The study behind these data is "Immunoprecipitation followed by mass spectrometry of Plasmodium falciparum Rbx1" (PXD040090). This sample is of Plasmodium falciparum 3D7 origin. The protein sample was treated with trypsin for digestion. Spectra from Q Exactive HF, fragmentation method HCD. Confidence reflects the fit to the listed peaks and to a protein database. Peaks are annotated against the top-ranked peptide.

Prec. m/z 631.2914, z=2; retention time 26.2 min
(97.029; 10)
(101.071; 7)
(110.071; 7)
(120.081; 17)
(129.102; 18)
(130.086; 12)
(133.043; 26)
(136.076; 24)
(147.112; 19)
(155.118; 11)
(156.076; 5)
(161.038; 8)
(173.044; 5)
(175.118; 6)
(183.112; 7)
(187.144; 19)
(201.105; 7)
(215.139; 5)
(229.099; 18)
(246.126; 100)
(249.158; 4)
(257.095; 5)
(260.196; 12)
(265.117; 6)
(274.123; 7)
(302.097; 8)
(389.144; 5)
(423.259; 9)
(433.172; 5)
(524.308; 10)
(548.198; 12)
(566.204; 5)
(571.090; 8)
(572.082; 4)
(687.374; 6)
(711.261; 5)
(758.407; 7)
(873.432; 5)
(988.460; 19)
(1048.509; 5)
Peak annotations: y1 (147.112), y2 (260.196), y3 (423.259), y4 (524.308), y5 (687.374), y6 (758.407), y7 (873.432), y8 (988.460), b2 (274.123), b3 (389.144), y1-H2O (129.102), y1-NH3 (130.086), a1 (133.043), a2 (246.126), int(YT) (265.117), int(DDA) (302.097), Imm-Y (136.076)
Putative peptide: C(cam)LDDAYTYIK [0.99]
Calculated mass: 1260.5696 Da; Precursor error: -1.1 ppm; Protein match: Alkaline phosphatase, putative (PF3D7_0912400, Q8I328); Species: Plasmodium falciparum; Residues whose order the peaks leave open: C1-L2